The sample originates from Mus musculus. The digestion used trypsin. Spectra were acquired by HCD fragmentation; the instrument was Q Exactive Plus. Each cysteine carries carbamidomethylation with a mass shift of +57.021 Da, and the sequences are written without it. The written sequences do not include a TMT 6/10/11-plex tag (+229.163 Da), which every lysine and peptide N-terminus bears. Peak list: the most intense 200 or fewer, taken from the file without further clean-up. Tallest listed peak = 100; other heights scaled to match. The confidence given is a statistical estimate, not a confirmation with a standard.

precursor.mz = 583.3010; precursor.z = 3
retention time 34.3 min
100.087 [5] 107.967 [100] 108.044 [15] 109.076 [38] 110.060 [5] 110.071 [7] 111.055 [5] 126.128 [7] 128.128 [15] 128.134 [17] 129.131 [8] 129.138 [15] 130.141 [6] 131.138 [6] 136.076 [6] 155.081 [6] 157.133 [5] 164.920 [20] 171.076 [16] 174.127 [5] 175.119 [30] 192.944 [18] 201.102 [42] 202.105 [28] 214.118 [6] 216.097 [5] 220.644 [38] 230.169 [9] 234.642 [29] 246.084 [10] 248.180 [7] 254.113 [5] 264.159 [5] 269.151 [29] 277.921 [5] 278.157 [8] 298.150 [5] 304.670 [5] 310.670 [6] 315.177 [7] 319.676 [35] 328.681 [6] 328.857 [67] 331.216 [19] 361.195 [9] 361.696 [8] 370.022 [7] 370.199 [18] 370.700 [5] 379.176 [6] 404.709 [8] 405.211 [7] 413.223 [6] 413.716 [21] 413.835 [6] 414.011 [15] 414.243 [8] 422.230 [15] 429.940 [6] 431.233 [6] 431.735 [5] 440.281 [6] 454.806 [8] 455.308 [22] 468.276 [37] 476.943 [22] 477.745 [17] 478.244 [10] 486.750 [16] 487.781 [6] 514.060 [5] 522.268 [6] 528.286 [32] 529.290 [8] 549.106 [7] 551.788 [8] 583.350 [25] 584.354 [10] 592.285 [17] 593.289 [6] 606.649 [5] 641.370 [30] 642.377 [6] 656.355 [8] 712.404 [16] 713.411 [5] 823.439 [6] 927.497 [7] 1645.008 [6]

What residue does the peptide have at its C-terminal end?
Arginine, i.e. R.

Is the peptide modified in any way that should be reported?
Affirmative: oxidation on M13.

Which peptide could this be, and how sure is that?
THSTTSQAINVGM(ox)R, firm

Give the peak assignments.
b(2) 468.276
b(4)-H2O²⁺ 319.676
y(5)-CH4SO 528.286
y(1) 175.119
y(6)-CH4SO 641.370
b(3)-H2O²⁺ 269.151
b(2)²⁺ 234.642
b(6)-H2O²⁺ 413.716
b(1) 331.216
b(5)-H2O²⁺ 370.199
b(7)-H2O²⁺ 477.745
tag reporter 128.134
y(5) 592.285
b(7)²⁺ 486.750
y(7)-CH4SO 712.404
tag reporter 128.128
tag reporter 129.138
b(7)-H2O²⁺ 13C 478.244
cleaved tag 230.169
b(4) 656.355
tag reporter 129.131
y(5)-CH4SO 13C 529.290
y(4)-CH4SO 414.243
b(3)²⁺ 278.157
y(9)-CH4SO 927.497
Imm-H 110.071
tag reporter 126.128
y(3)-CH4SO 315.177
tag reporter 131.138
b(4)²⁺ 328.681
y(5) 13C 593.289
b(8)²⁺ 522.268
tag reporter 130.141
y(6)-CH4SO 13C 642.377
y(3) 379.176
a(2) 440.281
y(7)-CH4SO 13C 713.411
b(5)-H2O²⁺ 13C 370.700

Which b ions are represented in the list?
b1, b2, b3, b4, b7 and b8.

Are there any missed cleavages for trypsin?
No, none.

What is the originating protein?
Zinc phosphodiesterase ELAC protein 2 (Elac2, Q80Y81), residues 697 to 710.

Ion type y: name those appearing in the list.
y1, y3 and y5.